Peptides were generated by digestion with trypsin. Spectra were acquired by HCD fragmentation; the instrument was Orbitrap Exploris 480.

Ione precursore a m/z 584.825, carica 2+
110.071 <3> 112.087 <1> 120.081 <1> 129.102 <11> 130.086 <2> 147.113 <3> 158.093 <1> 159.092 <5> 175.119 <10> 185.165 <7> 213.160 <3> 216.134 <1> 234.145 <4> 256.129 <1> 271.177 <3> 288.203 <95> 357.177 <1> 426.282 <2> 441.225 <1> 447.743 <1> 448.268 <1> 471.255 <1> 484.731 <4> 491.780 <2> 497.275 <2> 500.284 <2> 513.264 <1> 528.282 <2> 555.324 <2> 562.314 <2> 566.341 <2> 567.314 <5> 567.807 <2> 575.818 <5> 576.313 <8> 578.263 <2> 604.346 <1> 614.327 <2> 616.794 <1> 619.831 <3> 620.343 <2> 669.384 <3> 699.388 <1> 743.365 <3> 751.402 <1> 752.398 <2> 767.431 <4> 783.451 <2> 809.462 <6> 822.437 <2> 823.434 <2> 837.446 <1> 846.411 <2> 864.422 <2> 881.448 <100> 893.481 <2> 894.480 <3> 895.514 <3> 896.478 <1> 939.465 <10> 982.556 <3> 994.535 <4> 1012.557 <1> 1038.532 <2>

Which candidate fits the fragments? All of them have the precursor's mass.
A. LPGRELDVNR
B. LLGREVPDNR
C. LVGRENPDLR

C
Matched b and y ion counts: 3 for A, 3 for B and 12 for C.

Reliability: 99%
Assignments: 112.087 R-NH3 immonium, 158.093 y1-NH3, 175.119 y1, 185.165 a2, 213.160 b2, 271.177 y2-NH3, 288.203 y2, 426.282 b4, 441.225 b8(2+), 500.284 y4, 528.282 y9(2+), 555.324 b5, 575.818 precursor-H2O(2+), 576.313 precursor-NH3(2+), 614.327 y5, 743.365 y6, 864.422 b8-NH3, 881.448 b8, 939.465 y8-NH3, 994.535 b9, 1038.532 y9-NH3